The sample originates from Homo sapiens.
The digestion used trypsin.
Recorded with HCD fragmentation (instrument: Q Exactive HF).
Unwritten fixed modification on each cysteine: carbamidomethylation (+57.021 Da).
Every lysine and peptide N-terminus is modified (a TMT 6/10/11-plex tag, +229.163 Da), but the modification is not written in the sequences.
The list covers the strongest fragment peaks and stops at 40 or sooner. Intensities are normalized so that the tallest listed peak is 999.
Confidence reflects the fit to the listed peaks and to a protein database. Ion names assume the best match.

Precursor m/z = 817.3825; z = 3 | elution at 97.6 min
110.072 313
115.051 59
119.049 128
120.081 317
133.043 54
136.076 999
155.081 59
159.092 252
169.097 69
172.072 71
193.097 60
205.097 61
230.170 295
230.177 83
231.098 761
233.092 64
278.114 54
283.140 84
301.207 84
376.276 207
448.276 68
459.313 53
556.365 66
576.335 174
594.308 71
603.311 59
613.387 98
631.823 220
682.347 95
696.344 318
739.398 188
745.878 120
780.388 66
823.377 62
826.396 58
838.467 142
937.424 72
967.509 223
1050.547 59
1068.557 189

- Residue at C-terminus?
  The residue is aspartate (D).

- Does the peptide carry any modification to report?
  None to report.

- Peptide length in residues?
  It has 19 residues.

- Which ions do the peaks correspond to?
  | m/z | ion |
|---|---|
| 110.072 | imm. H |
| 120.081 | imm. F |
| 133.043 | imm. C(cam) |
| 136.076 | imm. Y |
| 159.092 | imm. W |
| 169.097 | int(PA) |
| 230.170 | cleaved tag |
| 231.098 | y_2 |
| 283.140 | int(PAN) |
| 301.207 | b_1 |
| 448.276 | b_2 |
| 576.335 | b_3 |
| 594.308 | b_8-H2O++ |
| 603.311 | b_8++ |
| 631.823 | b_9++ |
| 696.344 | b_10++ |
| 739.398 | b_4 |
| 745.878 | b_11++ |
| 838.467 | b_5 |
| 967.509 | b_6 |
| 1050.547 | b_7-H2O |
| 1068.557 | b_7 |

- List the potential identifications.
  AFQYVETHGEVCPANWTPD
Confidence in the match: secure, 99%

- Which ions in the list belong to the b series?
  b1, b2, b3, b4, b5, b6, b7, b8, b9, b10 and b11.

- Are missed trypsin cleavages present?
  Count: 0.

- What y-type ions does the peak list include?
  y2.